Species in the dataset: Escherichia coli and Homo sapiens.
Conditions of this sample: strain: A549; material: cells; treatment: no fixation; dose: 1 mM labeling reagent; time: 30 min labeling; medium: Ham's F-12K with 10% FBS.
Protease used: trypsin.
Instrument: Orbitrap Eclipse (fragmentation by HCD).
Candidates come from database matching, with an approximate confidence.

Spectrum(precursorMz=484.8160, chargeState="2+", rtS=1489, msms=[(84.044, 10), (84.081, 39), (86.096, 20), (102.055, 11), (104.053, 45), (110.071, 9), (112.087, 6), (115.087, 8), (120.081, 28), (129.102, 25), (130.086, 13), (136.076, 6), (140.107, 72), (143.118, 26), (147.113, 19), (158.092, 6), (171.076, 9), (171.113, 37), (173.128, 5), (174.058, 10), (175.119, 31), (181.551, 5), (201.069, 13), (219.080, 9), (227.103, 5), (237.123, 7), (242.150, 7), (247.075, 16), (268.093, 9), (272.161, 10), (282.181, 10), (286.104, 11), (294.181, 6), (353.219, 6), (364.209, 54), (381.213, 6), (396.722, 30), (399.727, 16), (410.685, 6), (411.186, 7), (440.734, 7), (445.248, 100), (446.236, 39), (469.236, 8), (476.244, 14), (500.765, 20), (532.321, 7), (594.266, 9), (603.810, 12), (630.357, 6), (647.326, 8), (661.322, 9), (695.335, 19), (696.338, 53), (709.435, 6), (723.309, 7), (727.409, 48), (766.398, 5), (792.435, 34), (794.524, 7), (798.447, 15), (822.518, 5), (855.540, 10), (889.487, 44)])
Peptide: LSARPK[+56.0262]LK - very low
Identified fragments: 84.081 immonium K-NH3; 86.096 immonium L/I; 112.087 immonium R-NH3; 129.102 y1-H2O+; 130.086 y1-NH3+; 147.113 y1+; 173.128 a2+; 272.161 b3+; 709.435 b6+; 794.524 a7+; 822.518 b7+; 855.540 y7+